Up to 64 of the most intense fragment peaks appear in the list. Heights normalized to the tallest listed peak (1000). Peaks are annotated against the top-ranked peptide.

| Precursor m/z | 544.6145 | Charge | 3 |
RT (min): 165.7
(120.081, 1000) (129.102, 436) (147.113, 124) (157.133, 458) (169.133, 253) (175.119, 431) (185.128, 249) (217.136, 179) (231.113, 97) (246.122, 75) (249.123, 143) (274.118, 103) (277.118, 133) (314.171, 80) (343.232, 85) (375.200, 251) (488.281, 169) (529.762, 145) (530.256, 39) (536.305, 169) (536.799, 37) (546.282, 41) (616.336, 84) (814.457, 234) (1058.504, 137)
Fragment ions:
175.119 y1+
375.200 y3+
488.281 y4+
616.336 y5+
1058.504 y9+
529.762 y9++
185.128 b2+
314.171 b3+
157.133 a2+
249.123 internal EF-CO
277.118 internal EF
120.081 imm F
Shortlist: {"AIEFLPSEEQLAER": "firm, 99%"}
Theoretical neutral mass: 1630.8203 Da
Precursor error: +0.9 ppm
Cleavages seen: 7 of 13
Source protein: NAD-specific glutamate dehydrogenase (gdhB, Q88L55)
Location: 1254-1267
Stretches of unproven order: A1-I2, F4-L5, P6-E9, A12-E13

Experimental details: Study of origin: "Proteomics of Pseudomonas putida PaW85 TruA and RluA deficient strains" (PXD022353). Sample source (organism): Pseudomonas putida KT2440. Experimental condition: strain: PaW85 (KT2440 isogenic); material: whole cells; genotype: wild type; medium: M9 glucose + casamino acids; time: mid-log phase. The protease used was trypsin. The instrument was LTQ Orbitrap XL.